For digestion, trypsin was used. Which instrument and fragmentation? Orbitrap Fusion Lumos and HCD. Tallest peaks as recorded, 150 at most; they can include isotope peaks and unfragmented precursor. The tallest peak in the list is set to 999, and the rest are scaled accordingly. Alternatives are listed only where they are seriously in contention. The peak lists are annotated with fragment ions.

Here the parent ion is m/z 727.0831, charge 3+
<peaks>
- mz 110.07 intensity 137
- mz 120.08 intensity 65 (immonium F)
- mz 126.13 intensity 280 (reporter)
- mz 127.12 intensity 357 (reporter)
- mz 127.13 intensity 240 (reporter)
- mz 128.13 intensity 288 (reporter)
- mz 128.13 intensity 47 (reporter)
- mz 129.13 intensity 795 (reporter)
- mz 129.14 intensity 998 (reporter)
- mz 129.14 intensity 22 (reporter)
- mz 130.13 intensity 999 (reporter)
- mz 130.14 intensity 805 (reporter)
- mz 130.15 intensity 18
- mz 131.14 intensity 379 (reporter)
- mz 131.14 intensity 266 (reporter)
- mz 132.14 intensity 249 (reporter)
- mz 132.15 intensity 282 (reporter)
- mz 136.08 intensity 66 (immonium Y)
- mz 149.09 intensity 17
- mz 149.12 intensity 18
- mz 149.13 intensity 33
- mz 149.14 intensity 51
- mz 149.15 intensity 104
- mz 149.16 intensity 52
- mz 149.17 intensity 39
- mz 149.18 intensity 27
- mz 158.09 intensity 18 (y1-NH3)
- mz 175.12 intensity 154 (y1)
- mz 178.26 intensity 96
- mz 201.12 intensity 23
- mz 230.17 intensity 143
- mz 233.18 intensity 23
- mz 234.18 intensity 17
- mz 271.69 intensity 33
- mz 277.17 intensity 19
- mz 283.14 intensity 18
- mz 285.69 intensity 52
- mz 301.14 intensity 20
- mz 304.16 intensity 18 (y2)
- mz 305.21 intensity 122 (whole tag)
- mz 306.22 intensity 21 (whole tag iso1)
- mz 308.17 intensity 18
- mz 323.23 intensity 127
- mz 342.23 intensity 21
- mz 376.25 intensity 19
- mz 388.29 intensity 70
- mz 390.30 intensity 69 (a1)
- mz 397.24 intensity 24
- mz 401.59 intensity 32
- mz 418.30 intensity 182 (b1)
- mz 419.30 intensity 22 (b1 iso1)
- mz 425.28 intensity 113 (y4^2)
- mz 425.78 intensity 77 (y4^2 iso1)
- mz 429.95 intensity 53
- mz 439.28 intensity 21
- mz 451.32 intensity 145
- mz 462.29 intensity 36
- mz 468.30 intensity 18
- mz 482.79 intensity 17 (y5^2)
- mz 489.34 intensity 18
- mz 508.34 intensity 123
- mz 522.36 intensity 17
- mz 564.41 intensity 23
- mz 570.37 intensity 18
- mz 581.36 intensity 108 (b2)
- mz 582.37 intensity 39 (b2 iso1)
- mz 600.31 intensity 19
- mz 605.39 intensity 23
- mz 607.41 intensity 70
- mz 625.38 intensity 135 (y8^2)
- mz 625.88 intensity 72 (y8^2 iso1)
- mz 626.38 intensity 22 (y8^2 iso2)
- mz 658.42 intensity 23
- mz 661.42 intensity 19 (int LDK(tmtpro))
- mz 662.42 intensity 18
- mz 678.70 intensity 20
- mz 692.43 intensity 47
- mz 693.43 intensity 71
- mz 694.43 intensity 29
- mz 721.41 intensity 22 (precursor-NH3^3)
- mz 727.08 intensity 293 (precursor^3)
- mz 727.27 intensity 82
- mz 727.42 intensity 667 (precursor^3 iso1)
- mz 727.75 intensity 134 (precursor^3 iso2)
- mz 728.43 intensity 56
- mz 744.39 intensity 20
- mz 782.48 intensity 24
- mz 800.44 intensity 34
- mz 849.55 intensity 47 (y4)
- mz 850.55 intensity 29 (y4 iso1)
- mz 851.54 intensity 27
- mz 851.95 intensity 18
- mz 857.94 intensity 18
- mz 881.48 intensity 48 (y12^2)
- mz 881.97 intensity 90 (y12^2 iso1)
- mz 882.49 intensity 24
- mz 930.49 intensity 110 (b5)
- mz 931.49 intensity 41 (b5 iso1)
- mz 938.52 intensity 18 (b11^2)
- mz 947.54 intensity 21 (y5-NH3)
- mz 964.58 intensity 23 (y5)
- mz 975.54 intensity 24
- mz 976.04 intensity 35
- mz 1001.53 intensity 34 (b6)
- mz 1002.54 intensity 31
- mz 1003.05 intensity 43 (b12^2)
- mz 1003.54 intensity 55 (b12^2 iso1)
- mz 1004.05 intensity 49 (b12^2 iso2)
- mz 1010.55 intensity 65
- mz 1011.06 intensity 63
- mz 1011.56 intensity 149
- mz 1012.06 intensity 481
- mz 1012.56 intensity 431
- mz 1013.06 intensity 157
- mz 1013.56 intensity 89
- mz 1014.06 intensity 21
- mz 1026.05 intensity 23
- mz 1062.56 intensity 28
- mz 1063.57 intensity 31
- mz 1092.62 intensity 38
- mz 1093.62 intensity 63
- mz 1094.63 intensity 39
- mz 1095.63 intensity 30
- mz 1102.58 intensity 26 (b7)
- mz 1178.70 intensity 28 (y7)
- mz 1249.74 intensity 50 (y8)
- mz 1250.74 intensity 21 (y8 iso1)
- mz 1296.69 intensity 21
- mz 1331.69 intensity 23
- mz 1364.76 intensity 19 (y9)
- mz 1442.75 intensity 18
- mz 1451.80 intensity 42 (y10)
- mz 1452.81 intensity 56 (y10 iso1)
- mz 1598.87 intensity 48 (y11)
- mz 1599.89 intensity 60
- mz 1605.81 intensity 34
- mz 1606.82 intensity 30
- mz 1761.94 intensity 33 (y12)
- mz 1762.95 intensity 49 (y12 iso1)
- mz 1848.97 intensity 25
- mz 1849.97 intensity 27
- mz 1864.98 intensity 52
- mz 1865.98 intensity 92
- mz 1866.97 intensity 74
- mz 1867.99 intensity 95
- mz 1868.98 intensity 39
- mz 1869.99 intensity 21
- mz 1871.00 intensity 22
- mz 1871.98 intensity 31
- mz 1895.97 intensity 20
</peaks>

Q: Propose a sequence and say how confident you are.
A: (tmtpro)-LYFSDATLDK(tmtpro)IER (99%)

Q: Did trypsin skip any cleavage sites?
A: The peptide has 1, after K10.

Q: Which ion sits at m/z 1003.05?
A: The peak at m/z 1003.05 is b12^2: the first 12 residues (LYFSDATLDKIE), charge 2+.